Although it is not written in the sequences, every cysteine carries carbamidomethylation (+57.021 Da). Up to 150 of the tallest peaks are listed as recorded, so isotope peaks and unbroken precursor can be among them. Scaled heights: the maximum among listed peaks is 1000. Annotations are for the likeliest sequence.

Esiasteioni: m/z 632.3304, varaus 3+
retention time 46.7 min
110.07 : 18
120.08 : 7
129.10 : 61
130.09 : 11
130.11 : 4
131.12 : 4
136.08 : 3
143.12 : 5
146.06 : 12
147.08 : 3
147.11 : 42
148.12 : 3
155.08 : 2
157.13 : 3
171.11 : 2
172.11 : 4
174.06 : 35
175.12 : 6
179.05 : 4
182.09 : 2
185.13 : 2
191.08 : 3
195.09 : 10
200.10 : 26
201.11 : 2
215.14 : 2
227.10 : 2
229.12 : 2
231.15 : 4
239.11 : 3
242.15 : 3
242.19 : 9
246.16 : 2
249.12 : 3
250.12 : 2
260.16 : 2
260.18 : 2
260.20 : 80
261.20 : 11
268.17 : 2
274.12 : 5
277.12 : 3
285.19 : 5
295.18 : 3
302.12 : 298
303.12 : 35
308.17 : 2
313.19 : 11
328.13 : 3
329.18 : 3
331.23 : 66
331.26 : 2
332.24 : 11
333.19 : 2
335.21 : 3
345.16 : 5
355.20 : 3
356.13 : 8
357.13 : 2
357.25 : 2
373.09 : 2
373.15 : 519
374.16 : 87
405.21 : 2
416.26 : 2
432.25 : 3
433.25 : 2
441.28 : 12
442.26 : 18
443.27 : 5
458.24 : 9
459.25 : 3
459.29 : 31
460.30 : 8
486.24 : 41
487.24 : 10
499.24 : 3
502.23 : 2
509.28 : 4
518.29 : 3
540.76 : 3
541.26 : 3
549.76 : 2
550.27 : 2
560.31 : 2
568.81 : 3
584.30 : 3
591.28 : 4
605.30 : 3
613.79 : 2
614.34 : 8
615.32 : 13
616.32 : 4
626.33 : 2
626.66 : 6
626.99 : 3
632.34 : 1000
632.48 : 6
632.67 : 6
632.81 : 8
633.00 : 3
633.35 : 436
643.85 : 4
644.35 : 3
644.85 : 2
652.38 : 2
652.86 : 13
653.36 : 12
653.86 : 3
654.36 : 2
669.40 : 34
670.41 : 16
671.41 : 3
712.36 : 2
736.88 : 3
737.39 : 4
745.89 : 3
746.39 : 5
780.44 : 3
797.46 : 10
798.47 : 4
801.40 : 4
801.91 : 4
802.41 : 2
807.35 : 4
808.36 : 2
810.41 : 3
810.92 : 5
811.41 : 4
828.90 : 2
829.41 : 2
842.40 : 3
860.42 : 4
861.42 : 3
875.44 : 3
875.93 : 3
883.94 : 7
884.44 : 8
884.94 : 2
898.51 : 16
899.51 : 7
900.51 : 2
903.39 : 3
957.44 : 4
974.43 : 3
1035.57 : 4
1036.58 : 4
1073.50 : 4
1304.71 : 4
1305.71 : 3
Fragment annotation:
175.12 → y1 +R
416.26 → y3 +QL
669.40 → y6 +PGV
335.21 → y6++
797.46 → y7 +Q
898.51 → y8 +T
1035.57 → y9 +H
518.29 → y9++
568.81 → y10++ +T
1304.71 → y12 +PA
652.86 → y12++
745.89 → y14++ +GE
810.41 → y15++ +E
883.94 → y16++ +F
405.21 → b3 +KFE
591.28 → b5 +GE
860.42 → b8 +PAT
499.24 → b9++ +H
549.76 → b10++ +T
613.79 → b11++ +Q
652.38 → y6-NH3
780.44 → y7-NH3
509.28 → y9-H2O++
643.85 → y12-H2O++
736.88 → y14-H2O++
801.40 → y15-H2O++
875.44 → y16-NH3++
842.40 → b8-H2O
540.76 → b10-H2O++
626.33 → precursor-H2O+++
626.66 → precursor-NH3+++
110.07 → Imm-H
120.08 → Imm-F
541.26 → b10-H2O++ isotope
550.27 → b10++ isotope
626.99 → precursor-NH3+++ isotope
644.35 → y12-H2O++ isotope
644.85 → y12-H2O++ 2nd isotope
653.36 → y12++ isotope
653.86 → y12++ 2nd isotope
654.36 → y12++ 3rd isotope
670.41 → y6 isotope
671.41 → y6 2nd isotope
737.39 → y14-H2O++ isotope
746.39 → y14++ isotope
798.47 → y7 isotope
801.91 → y15-H2O++ isotope
802.41 → y15-H2O++ 2nd isotope
861.42 → b8 isotope
875.93 → y16-NH3++ isotope
884.44 → y16++ isotope
884.94 → y16++ 2nd isotope
899.51 → y8 isotope
900.51 → y8 2nd isotope
1036.58 → y9 isotope
1305.71 → y12 isotope
Likeliest peptide: KFEGEPATHTQPGVQLR
Conf.: fairly high, 90%
Mods: none
Mass error: -0.2 ppm
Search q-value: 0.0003
Species: Bos taurus
Neutral mass: 1893.969 Da
Stretches of unproven order: G4-E5, P6-A7, P12-V14, Q15-L16

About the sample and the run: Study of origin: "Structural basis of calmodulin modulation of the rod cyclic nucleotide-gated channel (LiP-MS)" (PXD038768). Source organism: Bos taurus. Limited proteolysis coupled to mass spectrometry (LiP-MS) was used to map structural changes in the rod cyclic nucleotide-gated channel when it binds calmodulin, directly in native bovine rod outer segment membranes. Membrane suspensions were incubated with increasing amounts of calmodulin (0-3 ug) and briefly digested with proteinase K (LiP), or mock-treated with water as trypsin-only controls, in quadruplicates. Experimental condition: material: rod outer segment membranes. For digestion, trypsin was used. Precursors were fragmented using HCD; instrument: Orbitrap Exploris 480.